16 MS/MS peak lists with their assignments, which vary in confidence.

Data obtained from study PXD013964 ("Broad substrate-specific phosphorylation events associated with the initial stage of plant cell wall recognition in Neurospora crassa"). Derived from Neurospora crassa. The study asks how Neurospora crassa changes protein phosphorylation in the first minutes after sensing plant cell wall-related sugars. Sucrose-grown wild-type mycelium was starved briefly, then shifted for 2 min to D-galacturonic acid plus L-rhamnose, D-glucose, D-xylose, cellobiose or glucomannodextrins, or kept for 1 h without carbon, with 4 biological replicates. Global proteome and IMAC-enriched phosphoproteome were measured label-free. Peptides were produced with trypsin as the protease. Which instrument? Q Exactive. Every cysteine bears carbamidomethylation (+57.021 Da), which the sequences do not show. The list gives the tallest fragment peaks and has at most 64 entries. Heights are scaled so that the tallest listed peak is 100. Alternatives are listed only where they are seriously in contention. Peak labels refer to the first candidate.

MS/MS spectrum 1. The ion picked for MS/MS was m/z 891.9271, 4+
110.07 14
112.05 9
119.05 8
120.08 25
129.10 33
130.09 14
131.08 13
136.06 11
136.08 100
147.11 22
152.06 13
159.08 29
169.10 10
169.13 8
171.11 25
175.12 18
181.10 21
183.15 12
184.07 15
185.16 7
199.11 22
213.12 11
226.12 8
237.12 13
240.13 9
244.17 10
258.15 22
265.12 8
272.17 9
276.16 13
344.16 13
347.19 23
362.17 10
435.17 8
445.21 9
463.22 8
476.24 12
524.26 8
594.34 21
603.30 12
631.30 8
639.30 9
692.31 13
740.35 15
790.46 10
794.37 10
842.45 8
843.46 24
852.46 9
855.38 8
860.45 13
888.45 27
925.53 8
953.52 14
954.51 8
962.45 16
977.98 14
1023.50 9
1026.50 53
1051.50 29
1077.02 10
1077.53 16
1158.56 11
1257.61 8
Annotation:
y1 +K 147.11
y2 +E 276.16
y3 +A 347.19
y4 +E 476.24
y5 +Y 639.30
y6 +T 740.35
y7 +D 855.38
y17++ 977.98
y18++ +P 1026.50
y19++ +T 1077.02
y20++ +Y 1158.56
y22++ +PT 1257.61
b2 +SA 159.08
b3 +V 258.15
b6 +PRT[Phospho] 692.31
b8 +PV 888.45
b9 +Y 1051.50
y1-H2O 129.10
y1-NH3 130.09
b3-H2O 240.13
b6-H3PO4 594.34
b8-H3PO4 790.46
b9-H3PO4 953.52
a2 131.08
int. PA 169.10
int. AV 171.11
int. PT-H2O 181.10
int. PT 199.11
int. TY-CO 237.12
int. TY 265.12
int. YPT-H2O 344.16
int. YPT 362.17
int. PRT[Phospho] 435.17
int. PTYT 463.22
int. PRT[Phospho]PV 631.30
int. PRT[Phospho]PVY 794.37
imm. Y 136.08
y19++ M+1 1077.53
Ranked matches:
- SAVPRT[Phospho]PVYPTYTPPVRPAVTESYDTYEAEK (moderate, 80%)
- S[Phospho]AVPRTPVYPTYTPPVRPAVTESYDTYEAEK (very low, 15%)
Taxon: Neurospora crassa

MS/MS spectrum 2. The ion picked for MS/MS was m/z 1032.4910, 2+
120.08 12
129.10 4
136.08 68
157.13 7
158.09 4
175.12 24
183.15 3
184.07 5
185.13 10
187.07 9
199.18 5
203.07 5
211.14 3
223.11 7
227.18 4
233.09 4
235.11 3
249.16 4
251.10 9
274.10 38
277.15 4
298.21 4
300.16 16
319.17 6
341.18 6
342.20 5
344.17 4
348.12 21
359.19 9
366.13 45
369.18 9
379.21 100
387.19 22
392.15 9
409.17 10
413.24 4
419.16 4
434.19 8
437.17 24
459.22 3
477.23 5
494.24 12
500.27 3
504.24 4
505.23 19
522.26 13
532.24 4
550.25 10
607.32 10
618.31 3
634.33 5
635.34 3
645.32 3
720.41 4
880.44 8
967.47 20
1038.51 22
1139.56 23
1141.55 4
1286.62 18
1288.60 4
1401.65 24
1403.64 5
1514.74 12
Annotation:
y1 +R 175.12
y3 +GF 379.21
y4 +D 494.24
y5 +I 607.32
y6 +I 720.41
y7 +C 880.44
y8 +S 967.47
y9 +A 1038.51
y10 +T 1139.56
y11 +F 1286.62
y12 +D 1401.65
y13 +L 1514.74
b2 +YS 251.10
b3 +D 366.13
b4 +A 437.17
b5 +L 550.25
y1-NH3 158.09
b2-H2O 233.09
b3-H2O 348.12
b4-H2O 419.16
b5-H2O 532.24
b6-H2O 645.32
a2 223.11
a4 409.17
a5 522.26
int. AL-CO 157.13
int. AL 185.13
int. DA 187.07
int. LL-CO 199.18
int. SD 203.07
int. LL 227.18
int. SDA 274.10
int. ALL 298.21
int. DAL 300.16
int. LLD 342.20
int. SDAL 387.19
int. DALL 413.24
imm. F 120.08
imm. Y 136.08
Ranked matches:
- YSDALLDFTASCIIDGFR (very high, 99%)
Chemical formula: C92H138N22O30S | Backbone bonds with an ion: 15 of 17 | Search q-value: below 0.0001 | Taxon: Neurospora crassa

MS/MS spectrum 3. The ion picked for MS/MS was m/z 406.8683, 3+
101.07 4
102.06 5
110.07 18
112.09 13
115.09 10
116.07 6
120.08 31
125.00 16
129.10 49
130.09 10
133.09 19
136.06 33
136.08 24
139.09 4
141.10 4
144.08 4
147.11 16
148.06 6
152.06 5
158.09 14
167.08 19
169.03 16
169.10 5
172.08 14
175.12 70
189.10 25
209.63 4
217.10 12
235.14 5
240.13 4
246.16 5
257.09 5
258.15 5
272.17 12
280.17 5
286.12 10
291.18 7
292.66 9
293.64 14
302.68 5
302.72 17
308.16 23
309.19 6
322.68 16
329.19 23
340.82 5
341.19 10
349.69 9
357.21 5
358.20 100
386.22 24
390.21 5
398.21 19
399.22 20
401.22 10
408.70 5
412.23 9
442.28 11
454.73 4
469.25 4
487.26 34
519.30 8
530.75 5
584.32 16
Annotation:
y1 +R 175.12
y3 +TN 390.21
y4 +P 487.26
y5 +P 584.32
y5++ 292.66
y1-NH3 158.09
b2-H2O 240.13
a1 102.06
imm. R-NH3 112.09
Ranked matches:
- EKS[Phospho]PLPPTNR (high, 90%)
Chemical formula: C49H84N15O19P | Backbone bonds with an ion: 4 of 9 | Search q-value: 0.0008 | Taxon: Neurospora crassa

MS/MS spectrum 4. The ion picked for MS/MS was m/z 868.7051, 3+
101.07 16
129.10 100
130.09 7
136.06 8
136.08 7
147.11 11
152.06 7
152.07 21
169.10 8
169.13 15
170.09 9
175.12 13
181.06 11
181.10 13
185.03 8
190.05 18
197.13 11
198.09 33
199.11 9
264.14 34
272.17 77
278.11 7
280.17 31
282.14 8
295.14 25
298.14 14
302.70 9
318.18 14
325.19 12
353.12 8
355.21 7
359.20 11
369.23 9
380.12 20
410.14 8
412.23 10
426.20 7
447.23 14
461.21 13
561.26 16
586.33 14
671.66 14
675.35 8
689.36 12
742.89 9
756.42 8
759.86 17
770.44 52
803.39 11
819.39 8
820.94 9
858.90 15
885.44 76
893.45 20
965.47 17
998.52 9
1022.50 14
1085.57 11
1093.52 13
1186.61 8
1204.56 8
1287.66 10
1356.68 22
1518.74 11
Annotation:
y1 +K 147.11
y3 +GN 318.18
y4 +E 447.23
y5 +N 561.26
y6 +K 689.36
y8 +GF 893.45
y9 +E 1022.50
y10 +A 1093.52
y14 1518.74
y14++ 759.86
y15++ +S 803.39
y18++ +PVQ 965.47
y1-H2O 129.10
y1-NH3 130.09
y7-NH3 819.39
y11-NH3 1204.56
y16-NH3++ 858.90
b2-H3PO4 198.09
b3-H3PO4 295.14
int. PAE 298.14
int. PVQ 325.19
int. PTT[Phospho] 380.12
int. PAEQ 426.20
imm. Q 101.07
Ranked matches:
- S[Phospho]QPTT[Phospho]PVQSPAEQAEGFKNEGNK (moderate, 80%)
- S[Phospho]QPT[Phospho]TPVQSPAEQAEGFKNEGNK (very low, 15%)
Taxon: Neurospora crassa

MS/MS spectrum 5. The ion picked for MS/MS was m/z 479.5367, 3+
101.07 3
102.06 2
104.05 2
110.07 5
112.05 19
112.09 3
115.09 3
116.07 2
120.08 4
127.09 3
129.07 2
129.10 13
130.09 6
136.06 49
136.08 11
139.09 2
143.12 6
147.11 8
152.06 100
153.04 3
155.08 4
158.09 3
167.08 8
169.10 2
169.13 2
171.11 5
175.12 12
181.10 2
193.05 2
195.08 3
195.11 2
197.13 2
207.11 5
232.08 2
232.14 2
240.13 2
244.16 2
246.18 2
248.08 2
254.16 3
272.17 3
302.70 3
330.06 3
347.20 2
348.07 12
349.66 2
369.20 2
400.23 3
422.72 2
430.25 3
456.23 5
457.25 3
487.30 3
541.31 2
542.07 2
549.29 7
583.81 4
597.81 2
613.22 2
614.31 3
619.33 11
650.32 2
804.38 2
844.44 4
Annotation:
y1 +R 175.12
y2 +G 232.14
y3 +H 369.20
y4 +S 456.23
y7 +NAY 804.38
y1-NH3 158.09
imm. H 110.07
imm. R-NH3 112.09
imm. Y 136.08
Ranked matches:
- DS[Phospho]PGPVNAYSHGR (high, 90%)
Chemical formula: C57H86N19O23P | Backbone bonds with an ion: 5 of 12 | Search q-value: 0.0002 | Taxon: Neurospora crassa

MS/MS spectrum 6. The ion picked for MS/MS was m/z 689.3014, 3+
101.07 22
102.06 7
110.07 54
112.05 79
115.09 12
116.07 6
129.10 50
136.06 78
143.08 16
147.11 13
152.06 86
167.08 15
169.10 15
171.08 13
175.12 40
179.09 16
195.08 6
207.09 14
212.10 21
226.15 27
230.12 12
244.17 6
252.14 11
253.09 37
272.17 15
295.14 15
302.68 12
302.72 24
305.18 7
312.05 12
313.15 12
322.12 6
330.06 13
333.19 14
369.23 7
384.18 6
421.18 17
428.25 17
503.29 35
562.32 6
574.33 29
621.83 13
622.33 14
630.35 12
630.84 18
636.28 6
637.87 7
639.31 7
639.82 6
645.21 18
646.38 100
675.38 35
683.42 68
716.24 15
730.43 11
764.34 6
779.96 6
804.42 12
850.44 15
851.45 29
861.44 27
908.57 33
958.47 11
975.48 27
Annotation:
y1 +R 175.12
y3 +SA 333.19
y5 +GL 503.29
y6 +A 574.33
y7 +T 675.38
y8 +E 804.42
y9 +G 861.44
y10 +N 975.48
b2 +HD 253.09
y10-NH3 958.47
b3-H3PO4 322.12
b4-H3PO4 421.18
b6-H2O 645.21
b7-H3PO4 636.28
b7-H2O 716.24
int. TAG-H2O 212.10
int. TAG 230.12
imm. Q 101.07
imm. E 102.06
imm. H 110.07
Ranked matches:
- HDS[Phospho]VGSAQTQNGETAGLSAR (moderate, 80%)
- HDSVGS[Phospho]AQTQNGETAGLSAR (very low, 15%)
Taxon: Neurospora crassa

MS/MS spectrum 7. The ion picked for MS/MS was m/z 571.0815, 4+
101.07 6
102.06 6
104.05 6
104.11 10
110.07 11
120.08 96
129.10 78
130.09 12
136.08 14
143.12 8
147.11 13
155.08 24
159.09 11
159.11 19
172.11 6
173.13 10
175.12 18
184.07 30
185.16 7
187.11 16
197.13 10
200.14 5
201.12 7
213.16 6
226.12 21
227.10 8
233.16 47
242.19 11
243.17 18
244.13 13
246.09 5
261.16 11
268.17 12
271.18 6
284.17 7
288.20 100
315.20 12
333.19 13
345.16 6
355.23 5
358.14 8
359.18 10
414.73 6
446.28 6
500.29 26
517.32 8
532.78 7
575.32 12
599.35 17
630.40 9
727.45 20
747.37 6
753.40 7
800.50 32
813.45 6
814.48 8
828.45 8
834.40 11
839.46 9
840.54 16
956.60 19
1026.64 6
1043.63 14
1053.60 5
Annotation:
y1 +R 175.12
y2 +L 288.20
y4 +PD 500.29
y5 +V 599.35
y6 +K 727.45
y7 +L 840.54
y9 +SV 1026.64
y14++ 813.45
b2 +IF 261.16
y2-NH3 271.18
a2 233.16
int. PGI 268.17
int. PEM 358.14
imm. E 102.06
imm. M 104.05
imm. F 120.08
Ranked matches:
- IFPGIKPEMIESVLKVPDLR (high, 90%)
Chemical formula: C106H177N25O28S | Backbone bonds with an ion: 9 of 19 | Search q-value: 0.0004 | Taxon: Neurospora crassa

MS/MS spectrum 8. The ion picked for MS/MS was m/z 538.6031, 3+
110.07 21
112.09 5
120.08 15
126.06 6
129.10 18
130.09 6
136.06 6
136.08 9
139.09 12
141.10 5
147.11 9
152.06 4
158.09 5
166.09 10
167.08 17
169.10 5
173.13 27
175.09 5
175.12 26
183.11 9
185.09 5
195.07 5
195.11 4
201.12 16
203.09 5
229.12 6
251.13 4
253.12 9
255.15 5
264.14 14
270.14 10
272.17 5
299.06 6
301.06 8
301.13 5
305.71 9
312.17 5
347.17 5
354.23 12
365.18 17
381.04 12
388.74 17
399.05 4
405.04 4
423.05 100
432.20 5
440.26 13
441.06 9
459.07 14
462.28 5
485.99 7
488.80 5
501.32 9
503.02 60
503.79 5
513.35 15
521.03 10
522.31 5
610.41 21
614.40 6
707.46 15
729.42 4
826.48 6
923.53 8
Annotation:
y1 +K 147.11
y4 +TRP 501.32
y5 +I 614.40
y6 +D 729.42
y7 +P 826.48
y8 +P 923.53
b2 +LD 229.12
y1-H2O 129.10
y1-NH3 130.09
y9-H3PO4++ 503.79
a2 201.12
imm. R-NH3 112.09
Ranked matches:
- LDPPST[Phospho]PPDITRPK (moderate, 80%)
- LDPPS[Phospho]TPPDITRPK (very low, 5%)
Taxon: Neurospora crassa

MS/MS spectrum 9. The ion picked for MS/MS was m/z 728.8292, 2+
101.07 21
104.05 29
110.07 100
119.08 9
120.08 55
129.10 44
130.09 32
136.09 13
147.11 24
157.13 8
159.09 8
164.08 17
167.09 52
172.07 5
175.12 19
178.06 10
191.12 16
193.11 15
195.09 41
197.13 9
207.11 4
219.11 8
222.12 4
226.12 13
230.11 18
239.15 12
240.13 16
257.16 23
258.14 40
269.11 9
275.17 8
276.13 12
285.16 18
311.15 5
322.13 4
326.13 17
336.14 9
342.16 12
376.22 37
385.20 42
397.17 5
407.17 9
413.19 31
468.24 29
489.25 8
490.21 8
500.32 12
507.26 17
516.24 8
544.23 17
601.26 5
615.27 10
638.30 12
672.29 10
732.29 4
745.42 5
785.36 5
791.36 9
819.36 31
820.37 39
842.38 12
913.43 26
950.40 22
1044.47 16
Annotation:
y1 +K 147.11
y2 +Q 275.17
y3 +T 376.22
y4 +M 507.26
y5 +M 638.30
y6 +F 785.36
y7 +G 842.38
y8 +A 913.43
y9 +M 1044.47
b2 +AF 219.11
b3 +G 276.13
b4 +H 413.19
b5 +M 544.23
b6 +A 615.27
b7 +G 672.29
b8 +F 819.36
b9 +M 950.40
y1-H2O 129.10
y1-NH3 130.09
y2-H2O 257.16
y2-NH3 258.14
y4-H2O 489.25
a2 191.12
a4 385.20
a5 516.24
int. GH-CO 167.09
int. GH 195.09
int. TQ 230.11
int. HM 269.11
int. GHM 326.13
int. GFM 336.14
int. FGH 342.16
int. GHMA 397.17
int. MAGF 407.17
imm. Q 101.07
imm. M 104.05
imm. H 110.07
imm. F 120.08
Ranked matches:
- AFGHMAGFMMTQK (very high, 99%)
Chemical formula: C64H97N17O16S3 | Backbone bonds with an ion: 11 of 12 | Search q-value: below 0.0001 | Taxon: Neurospora crassa

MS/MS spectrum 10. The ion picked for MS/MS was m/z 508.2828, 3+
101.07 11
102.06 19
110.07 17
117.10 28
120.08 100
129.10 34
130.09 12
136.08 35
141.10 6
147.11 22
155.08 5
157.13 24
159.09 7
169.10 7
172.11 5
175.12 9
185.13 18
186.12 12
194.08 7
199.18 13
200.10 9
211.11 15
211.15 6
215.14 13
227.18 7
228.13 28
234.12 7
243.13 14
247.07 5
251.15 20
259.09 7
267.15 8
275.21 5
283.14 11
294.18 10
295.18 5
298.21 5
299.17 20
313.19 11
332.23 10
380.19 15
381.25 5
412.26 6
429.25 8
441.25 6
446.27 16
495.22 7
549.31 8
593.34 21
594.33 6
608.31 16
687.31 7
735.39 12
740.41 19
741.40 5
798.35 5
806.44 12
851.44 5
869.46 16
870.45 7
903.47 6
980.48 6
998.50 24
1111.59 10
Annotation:
y1 +K 147.11
y2 +K 275.21
y3 +G 332.23
y4 +N 446.27
y5 +F 593.34
y6 +F 740.41
y7 +E 869.46
y8 +E 998.50
y9 +I 1111.59
b2 +VQ 228.13
b3 +A 299.17
b4 +L 412.26
y1-H2O 129.10
y1-NH3 130.09
y4-NH3 429.25
y7-H2O 851.44
y8-H2O 980.48
b2-NH3 211.11
int. AL-CO 157.13
int. QA-CO 172.11
int. AL 185.13
int. GK 186.12
int. LI-CO 199.18
int. QA 200.10
int. IE-CO 215.14
int. LI 227.18
int. IE 243.13
int. EE 259.09
int. ALI 298.21
int. QAL 313.19
imm. Q 101.07
imm. E 102.06
imm. F 120.08
Ranked matches:
- VQALIEEFFNGKK (very high, 99%)
Chemical formula: C71H111N17O20 | Backbone bonds with an ion: 11 of 12 | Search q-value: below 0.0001 | Taxon: Neurospora crassa

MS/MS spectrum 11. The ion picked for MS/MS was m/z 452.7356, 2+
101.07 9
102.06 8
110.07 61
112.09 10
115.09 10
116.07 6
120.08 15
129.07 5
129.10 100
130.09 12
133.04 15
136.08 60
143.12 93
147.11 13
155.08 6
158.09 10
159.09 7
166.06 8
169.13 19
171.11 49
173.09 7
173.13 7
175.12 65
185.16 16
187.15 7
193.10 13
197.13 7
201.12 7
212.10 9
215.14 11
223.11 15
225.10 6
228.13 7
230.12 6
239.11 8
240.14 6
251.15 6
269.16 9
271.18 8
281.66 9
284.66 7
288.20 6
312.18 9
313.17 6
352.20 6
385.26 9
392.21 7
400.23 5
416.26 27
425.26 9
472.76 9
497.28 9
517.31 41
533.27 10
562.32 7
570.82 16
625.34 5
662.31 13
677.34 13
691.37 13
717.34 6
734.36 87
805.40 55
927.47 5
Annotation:
y1 +R 175.12
y2 +L 288.20
y4 +GA 416.26
y5 +T 517.31
y6 +C 677.34
y7 +G 734.36
y8 +A 805.40
b2 +VA 171.11
b3 +G 228.13
y1-NH3 158.09
y2-NH3 271.18
a2 143.12
int. AG-CO 101.07
int. AG 129.07
int. TGA-H2O 212.10
int. TGA 230.12
imm. R-NH3 112.09
imm. C(cam) 133.04
Ranked matches:
- VAGCTGALR (very high, 99%)
Chemical formula: C36H65N13O12S | Backbone bonds with an ion: 7 of 8 | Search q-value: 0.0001 | Taxon: Neurospora crassa

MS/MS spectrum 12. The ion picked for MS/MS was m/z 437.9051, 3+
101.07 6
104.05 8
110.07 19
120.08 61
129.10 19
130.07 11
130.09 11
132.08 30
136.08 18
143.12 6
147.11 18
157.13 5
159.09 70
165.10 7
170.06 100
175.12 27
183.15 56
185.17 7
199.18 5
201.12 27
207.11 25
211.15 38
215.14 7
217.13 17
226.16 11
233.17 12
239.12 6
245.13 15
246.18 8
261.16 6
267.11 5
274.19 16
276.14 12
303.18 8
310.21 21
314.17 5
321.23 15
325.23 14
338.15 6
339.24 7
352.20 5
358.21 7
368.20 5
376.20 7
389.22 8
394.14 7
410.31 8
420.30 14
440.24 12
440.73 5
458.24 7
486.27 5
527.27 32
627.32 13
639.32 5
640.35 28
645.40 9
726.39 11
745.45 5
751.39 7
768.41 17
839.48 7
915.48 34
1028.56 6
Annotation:
y1 +R 175.12
y2 +Q 303.18
y3 +H 440.24
y4 +S 527.27
y5 +I 640.35
y6 +Q 768.41
y7 +F 915.48
y7++ 458.24
y8 +I 1028.56
y6-NH3 751.39
y6-NH3++ 376.20
int. PIF 358.21
int. IFQ 389.22
int. PIFQ 486.27
imm. Q 101.07
imm. H 110.07
imm. F 120.08
imm. W 159.09
Ranked matches:
- WPIFQISHQR (very high, 99%)
Chemical formula: C62H90N18O14 | Backbone bonds with an ion: 8 of 9 | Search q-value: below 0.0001 | Taxon: Neurospora crassa

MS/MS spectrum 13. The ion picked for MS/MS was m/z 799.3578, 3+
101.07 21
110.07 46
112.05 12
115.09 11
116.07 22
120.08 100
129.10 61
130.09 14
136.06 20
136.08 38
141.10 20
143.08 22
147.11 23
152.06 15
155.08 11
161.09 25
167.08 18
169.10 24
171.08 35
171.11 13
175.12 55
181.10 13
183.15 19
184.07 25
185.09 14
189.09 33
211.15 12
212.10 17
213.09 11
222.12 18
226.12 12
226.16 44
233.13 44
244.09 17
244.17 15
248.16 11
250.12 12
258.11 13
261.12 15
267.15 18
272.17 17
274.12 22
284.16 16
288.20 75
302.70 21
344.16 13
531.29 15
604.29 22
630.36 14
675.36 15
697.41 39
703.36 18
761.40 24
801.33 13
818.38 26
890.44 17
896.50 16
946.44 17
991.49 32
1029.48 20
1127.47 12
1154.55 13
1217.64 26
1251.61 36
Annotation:
y1 +R 175.12
y2 +L 288.20
y4 +QD 531.29
y5 +V 630.36
y6 +M 761.40
y7 +E 890.44
y8 +T 991.49
y9 +Y 1154.55
y10 +P 1251.61
b6 801.33
b5-H3PO4 604.29
b6-H3PO4 703.36
b7-H3PO4 818.38
b8-H3PO4 946.44
b9-H2O 1127.47
imm. Q 101.07
imm. Y 136.08
Ranked matches:
- RSYS[Phospho]QVDQTPYTEMVQDLR (moderate, 65%)
- RS[Phospho]YSQVDQTPYTEMVQDLR (very low, 35%)
Taxon: Neurospora crassa

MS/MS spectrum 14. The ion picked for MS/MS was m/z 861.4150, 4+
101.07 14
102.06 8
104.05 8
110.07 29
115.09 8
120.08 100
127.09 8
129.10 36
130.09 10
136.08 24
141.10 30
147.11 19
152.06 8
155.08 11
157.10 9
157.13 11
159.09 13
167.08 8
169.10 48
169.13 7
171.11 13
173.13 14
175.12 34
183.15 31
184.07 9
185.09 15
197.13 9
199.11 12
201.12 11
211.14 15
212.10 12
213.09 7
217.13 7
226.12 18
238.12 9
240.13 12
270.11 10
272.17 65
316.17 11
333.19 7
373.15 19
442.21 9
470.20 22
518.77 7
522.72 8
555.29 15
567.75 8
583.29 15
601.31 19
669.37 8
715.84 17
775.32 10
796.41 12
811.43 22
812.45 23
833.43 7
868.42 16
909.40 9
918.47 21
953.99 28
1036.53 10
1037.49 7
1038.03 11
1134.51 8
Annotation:
y1 +R 175.12
y2 +P 272.17
y8 909.40
y11 +PAG 1134.51
y11++ 567.75
b3 +[Gln->pyro-Glu]-QFN 373.15
b4 +P 470.20
b5 +L 583.29
b7 +IH 833.43
b14++ 796.41
b16++ +PF 918.47
b17++ +A 953.99
b19++ +PA 1038.03
y9-H3PO4 868.42
y11-H3PO4 1036.53
y11-H3PO4++ 518.77
a4 442.21
a5 555.29
int. PGA 226.12
int. APA 240.13
int. PFA 316.17
imm. Q 101.07
imm. E 102.06
imm. H 110.07
imm. F 120.08
Ranked matches:
- [Gln->pyro-Glu]-QFNPLIHEFRPGATPFAPAFSPAGPSQASS[Phospho]PR (moderate, 75%)
- [Gln->pyro-Glu]-QFNPLIHEFRPGATPFAPAFSPAGPSQAS[Phospho]SPR (very low, 10%)
Taxon: Neurospora crassa

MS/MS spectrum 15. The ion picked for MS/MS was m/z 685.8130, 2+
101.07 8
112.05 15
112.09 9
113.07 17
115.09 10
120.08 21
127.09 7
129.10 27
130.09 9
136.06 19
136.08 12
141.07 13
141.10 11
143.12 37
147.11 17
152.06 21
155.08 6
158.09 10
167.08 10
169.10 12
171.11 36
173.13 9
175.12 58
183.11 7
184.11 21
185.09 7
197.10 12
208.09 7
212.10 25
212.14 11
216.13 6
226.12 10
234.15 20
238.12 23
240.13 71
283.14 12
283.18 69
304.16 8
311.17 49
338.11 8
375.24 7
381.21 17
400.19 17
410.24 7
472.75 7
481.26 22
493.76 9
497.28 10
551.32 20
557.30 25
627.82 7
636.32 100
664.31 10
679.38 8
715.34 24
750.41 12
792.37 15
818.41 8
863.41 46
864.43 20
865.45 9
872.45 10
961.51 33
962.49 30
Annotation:
y1 +R 175.12
y3 +SL 375.24
y5 +CE 664.31
y6 +Q 792.37
y7 +A 863.41
b2 +GL 171.11
b3 +S[Phospho] 338.11
y1-NH3 158.09
b3-H3PO4 240.13
b4-H3PO4 311.17
b5-H3PO4 410.24
a2 143.12
imm. Q 101.07
imm. R-NH3 112.09
Ranked matches:
- GLS[Phospho]AVAQCESLR (very high, 99%)
Chemical formula: C52H92N17O22PS | Backbone bonds with an ion: 7 of 11 | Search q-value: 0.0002 | Taxon: Neurospora crassa

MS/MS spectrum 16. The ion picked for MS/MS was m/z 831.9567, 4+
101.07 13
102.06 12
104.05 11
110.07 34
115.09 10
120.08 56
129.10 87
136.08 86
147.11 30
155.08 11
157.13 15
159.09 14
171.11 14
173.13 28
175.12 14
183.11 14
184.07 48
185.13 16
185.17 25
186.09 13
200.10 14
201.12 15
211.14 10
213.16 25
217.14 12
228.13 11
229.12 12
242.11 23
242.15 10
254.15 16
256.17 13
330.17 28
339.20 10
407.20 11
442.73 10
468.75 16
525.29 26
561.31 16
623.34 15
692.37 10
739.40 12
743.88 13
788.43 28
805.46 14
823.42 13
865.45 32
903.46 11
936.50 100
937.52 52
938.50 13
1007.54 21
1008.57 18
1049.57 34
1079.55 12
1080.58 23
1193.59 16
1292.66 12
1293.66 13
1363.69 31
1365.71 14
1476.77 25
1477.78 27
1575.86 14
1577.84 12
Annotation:
y1 +K 147.11
y11 1365.71
y13 +VL 1577.84
b5 623.34
b7 +IE 865.45
b8 +A 936.50
b8++ 468.75
b9 +L 1049.57
b9++ 525.29
y1-H2O 129.10
b20-NH3++ 1007.54
a2 217.14
int. AAG 200.10
int. AGV 228.13
int. ALA 256.17
int. TDI 330.17
imm. Q 101.07
imm. E 102.06
imm. M 104.05
imm. H 110.07
imm. Y 136.08
Ranked matches:
- MILHQIEALAAAGVTDIVLAVNYRPEIM[Oxidation]EK (low, 60%)